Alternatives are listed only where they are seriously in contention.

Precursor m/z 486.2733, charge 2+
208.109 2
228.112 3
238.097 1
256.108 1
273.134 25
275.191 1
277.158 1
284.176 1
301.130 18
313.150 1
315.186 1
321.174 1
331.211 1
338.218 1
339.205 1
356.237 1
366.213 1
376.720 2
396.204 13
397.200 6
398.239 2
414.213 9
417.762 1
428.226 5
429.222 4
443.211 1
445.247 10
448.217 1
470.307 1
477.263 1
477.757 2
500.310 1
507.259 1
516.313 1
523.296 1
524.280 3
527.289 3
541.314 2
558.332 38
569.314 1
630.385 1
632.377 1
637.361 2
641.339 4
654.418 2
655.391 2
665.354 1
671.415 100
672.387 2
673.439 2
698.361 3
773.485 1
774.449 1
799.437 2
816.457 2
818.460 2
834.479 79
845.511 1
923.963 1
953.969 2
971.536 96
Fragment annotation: 273.134 = a2+, 301.130 = b2+, 321.174 = b5++, 331.211 = y3+, 396.204 = b3-H2O+, 398.239 = LING internal, 414.213 = b3+, 428.226 = y4-NH3+, 445.247 = y4+, 477.263 = parent-H2O++, 477.757 = parent-NH3++, 527.289 = b4+, 541.314 = y5-NH3+, 558.332 = y5+, 641.339 = b5+, 671.415 = y6+, 698.361 = b6+, 834.479 = y7+, 971.536 = parent+
Candidate: HYLINGVR (firm, 99%)
PTMs: none
Chemical formula: C44H70N14O11
Calculated monoisotopic mass: 970.5348 Da
Explained intensity: 85%
Bond coverage: 6 of 7
Protein's organism: Akkermansia muciniphila
Measured neutral mass: 970.532 Da
Order taken from the database: V7-R8

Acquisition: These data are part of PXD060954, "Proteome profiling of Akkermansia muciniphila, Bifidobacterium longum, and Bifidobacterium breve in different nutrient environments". Biological source: Akkermansia muciniphila ATCC BAA-835. The study asks how glycans shape growth and protein expression of Akkermansia muciniphila, Bifidobacterium breve and Bifidobacterium longum in monoculture and pairwise co-culture. Cultures were grown anaerobically for 24 h in BHI base medium alone or with glucose + N-acetylglucosamine, mucin or arabinoxylan, with three biological replicates each, and analysed by label-free proteomics. Sample details: strain: ATCC BAA-835; treatment: monoculture; medium: BHI base medium; material: cell pellet; time: 24 h. Digestion enzyme: trypsin. Recorded on timsTOF Pro.